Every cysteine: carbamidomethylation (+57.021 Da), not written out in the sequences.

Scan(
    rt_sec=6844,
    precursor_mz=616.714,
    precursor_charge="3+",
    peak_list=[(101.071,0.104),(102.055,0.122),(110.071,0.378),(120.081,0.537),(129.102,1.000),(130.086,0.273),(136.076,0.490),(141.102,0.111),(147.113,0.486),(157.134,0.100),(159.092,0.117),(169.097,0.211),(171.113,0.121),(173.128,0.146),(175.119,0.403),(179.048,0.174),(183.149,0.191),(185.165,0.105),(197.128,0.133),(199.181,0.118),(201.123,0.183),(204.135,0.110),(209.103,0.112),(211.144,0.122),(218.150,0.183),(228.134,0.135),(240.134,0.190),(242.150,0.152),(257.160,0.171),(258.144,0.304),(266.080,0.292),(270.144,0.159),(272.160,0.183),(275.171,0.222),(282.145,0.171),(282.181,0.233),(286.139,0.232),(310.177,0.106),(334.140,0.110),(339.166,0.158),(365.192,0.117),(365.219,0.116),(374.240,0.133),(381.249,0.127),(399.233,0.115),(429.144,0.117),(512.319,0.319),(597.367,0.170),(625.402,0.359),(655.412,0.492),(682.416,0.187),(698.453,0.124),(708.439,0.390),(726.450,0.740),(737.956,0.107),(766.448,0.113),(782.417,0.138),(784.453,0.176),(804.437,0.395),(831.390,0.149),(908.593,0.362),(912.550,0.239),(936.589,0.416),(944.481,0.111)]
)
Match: RIEILTPIKEPVLAQK (prob. 99%)
Formula: C85H150N22O23
Bond coverage: 9 of 15
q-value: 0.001
Precursor neutral mass: 1847.120 Da
Residues whose order the peaks leave open: R1-E3, P7-I8, P11-A14
Annotation: 129.102 y1-H2O, 726.450 b6, 655.412 y6, 147.113 y1, 936.589 b8, 708.439 b6-H2O, 908.593 a8, 625.402 b5, 512.319 b4, 258.144 y2-NH3, 130.086 y1-NH3, 912.550 y8, 275.171 y2, 784.453 y7, 257.160 y2-H2O, 597.367 b10++, 381.249 internal PVLA, 698.453 a6, 102.055 E immonium, 399.233 b3, 766.448 y7-H2O, 101.071 Q immonium

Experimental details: Sample details: organism: microbial mat metagenome (Epsilon- and Gammaproteobacteria); material: filamentous microbial biofilm; setting: shallow-water marine gas vent, about 3 m depth; extract: total protein, Laemmli buffer and urea, in-gel trypsin digest; method: label-free nanoLC-MS/MS, C18, Q Exactive HF, data-dependent acquisition. For digestion, trypsin was used.